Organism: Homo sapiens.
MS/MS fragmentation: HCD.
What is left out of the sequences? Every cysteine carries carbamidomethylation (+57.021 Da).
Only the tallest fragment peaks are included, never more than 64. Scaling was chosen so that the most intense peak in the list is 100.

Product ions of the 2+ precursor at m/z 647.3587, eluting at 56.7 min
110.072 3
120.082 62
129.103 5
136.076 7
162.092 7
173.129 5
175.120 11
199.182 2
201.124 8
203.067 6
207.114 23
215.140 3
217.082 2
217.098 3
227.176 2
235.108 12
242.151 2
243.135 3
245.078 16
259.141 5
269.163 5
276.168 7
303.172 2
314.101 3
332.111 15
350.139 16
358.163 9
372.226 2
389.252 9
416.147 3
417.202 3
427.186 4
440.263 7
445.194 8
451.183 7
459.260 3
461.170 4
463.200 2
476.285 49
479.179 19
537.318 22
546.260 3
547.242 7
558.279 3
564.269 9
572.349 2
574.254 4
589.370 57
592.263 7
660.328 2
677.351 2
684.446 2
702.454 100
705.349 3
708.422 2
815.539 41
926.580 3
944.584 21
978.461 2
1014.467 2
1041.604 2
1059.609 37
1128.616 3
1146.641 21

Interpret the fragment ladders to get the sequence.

At charge 2+, a precursor m/z of 647.3587 gives a neutral mass of 1292.703 Da.

Starting from water plus a proton (19.018), the y series reads from the C-terminus:
y1 175.120: +156.102 = R
y2 276.168: +101.048 = T
y3 389.252: +113.084 = L/I
y4 476.285: +87.033 = S
y5 589.370: +113.085 = L/I
y6 702.454: +113.084 = L/I
y7 815.539: +113.085 = L/I
y8 944.584: +129.045 = E
y9 1059.609: +115.025 = D
y10 1146.641: +87.032 = S
Final y -> MH+: 147.07 = F

We read the b series from the N-terminus, starting from a proton (1.007):
b2 235.108: +234.101 = a gap that may be A + Y, or F + S, or H + P (this step gives no order)
b3 350.139: +115.031 = D
b4 479.179: +129.040 = E
b5 592.263: +113.084 = L/I
b6 705.349: +113.086 = L/I

FSDEILLSLTR is the matched peptide, and its calculated mass is 1292.698 Da. Caveat: nothing in these steps tells L from I.

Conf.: very strong
Peak identities: 175.120 (y1 +R), 276.168 (y2 +T), 389.252 (y3 +L), 476.285 (y4 +S), 589.370 (y5 +L), 702.454 (y6 +L), 815.539 (y7 +I), 944.584 (y8 +E), 1059.609 (y9 +D), 1146.641 (y10 +S), 235.108 (b2 +FS), 350.139 (b3 +D), 479.179 (b4 +E), 592.263 (b5 +I), 705.349 (b6 +L), 259.141 (y2-NH3), 372.226 (y3-NH3), 459.260 (y4-NH3), 572.349 (y5-NH3), 684.446 (y6-H2O), 926.580 (y8-H2O), 1041.604 (y9-H2O), 217.098 (b2-H2O), 461.170 (b4-H2O), 574.254 (b5-H2O), 207.114 (a2), 451.183 (a4), 564.269 (a5), 677.351 (a6), 173.129 (int(LS-CO)), 199.182 (int(IL-CO)), 201.124 (int(LS)), 203.067 (int(SD)), 215.140 (int(LT)), 217.082 (int(DE-CO)), 227.176 (int(IL)), 243.135 (int(EI)), 245.078 (int(DE)), 314.101 (int(SDE-H2O)), 332.111 (int(SDE)), 358.163 (int(DEI)), 445.194 (int(SDEI)), 120.082 (F immonium)